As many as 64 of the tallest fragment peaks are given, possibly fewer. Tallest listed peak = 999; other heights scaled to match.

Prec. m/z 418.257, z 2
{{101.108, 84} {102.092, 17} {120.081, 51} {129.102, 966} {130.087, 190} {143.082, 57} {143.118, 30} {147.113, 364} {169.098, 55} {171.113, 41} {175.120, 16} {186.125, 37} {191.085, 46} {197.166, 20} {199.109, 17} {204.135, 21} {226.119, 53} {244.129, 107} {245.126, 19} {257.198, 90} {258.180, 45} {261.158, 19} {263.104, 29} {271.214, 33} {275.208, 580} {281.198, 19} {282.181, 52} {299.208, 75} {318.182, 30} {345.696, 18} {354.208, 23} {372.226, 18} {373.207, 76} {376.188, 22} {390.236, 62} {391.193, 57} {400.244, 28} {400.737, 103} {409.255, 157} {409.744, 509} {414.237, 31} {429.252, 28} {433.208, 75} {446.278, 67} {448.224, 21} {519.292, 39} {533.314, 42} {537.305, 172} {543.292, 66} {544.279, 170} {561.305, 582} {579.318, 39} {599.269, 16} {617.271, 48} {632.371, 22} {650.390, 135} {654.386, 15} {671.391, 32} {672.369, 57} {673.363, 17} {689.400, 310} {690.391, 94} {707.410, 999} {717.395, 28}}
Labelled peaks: a1 (101.108); F immonium (120.081); y1-H2O (129.102); y1-NH3 (130.087); internal-GI-CO (143.118); y1 (147.113); b2-NH3 (169.098); internal-GI (171.113); b2 (186.125); internal-DK (244.129); y2-H2O (257.198); y2-NH3 (258.180); internal-IF (261.158); internal-FD (263.104); a3 (271.214); y2 (275.208); b3-H2O (281.198); b3-NH3 (282.181); b3 (299.208); internal-GIF (318.182); y6-NH3 2+ (345.696); y6 2+ (354.208); y3-H2O (372.226); y3-NH3 (373.207); internal-IFD (376.188); y3 (390.236); precursor-H2O 2+ (409.255); precursor-NH3 2+ (409.744); b4-NH3 (429.252); internal-GIFD (433.208); b4 (446.278); y4-H2O (519.292); y4 (537.305); b5-H2O (543.292); b5-NH3 (544.279); b5 (561.305); y5 (650.390); b6-H2O (671.391); b6-NH3 (672.369); b6 (689.400); y6 (707.410)
Leading candidate: KGIFDKK
Assignment confidence: 0.99
Explained intensity: 89% | Bonds covered: 6 of 6 | Organism: Methanococcus maripaludis | Measured neutral mass: 834.499 Da

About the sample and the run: Species listed for the study: Nitratidesulfovibrio vulgaris str. Hildenborough and Methanococcus maripaludis S2. The proteins had been digested by trypsin. Setup: Orbitrap Exploris 480, HCD.